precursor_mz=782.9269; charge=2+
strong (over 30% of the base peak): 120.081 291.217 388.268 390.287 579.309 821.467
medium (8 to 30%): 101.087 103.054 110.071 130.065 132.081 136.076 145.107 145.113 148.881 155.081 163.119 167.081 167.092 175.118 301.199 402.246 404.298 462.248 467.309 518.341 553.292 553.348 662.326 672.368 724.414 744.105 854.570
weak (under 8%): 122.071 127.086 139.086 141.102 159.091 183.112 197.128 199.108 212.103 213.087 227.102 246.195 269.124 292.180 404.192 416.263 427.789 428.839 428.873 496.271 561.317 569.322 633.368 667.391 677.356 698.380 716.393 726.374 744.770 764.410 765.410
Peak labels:
291.22: y1 +K[iTRAQ4plex]
390.29: y2 +V
553.35: y3 +Y
667.39: y4 +N
724.41: y5 +G
821.47: y6 +P
292.18: b1 +[iTRAQ4plex]-F
496.27: b3 +FG
579.31: b4-H2O
726.37: b5-H2O
269.12: internal PGN
120.08: imm. F
136.08: imm. Y
First choice: [iTRAQ4plex]-FFGTFPGNYVK[iTRAQ4plex]
Confidence: high, 99%
Calculated mass: 1563.8329 Da | Error: +4.0 ppm | Backbone bonds with an ion: 8 of 10 | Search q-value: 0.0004 | From protein: Sorbin and SH3 domain-containing protein 2 (SORBS2, O94875) | Precursor neutral mass: 1563.839 Da | Residues the ladder does not order: F2-G3, T4-F5

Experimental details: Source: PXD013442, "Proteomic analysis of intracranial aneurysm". Sampled organism(s): Homo sapiens. Conditions of this sample: material: brain vessel tissue; groups in itraq mix: control and three intracranial aneurysm subgroups (pooled). Cleavage enzyme: trypsin. Acquisition: HCD on LTQ Orbitrap.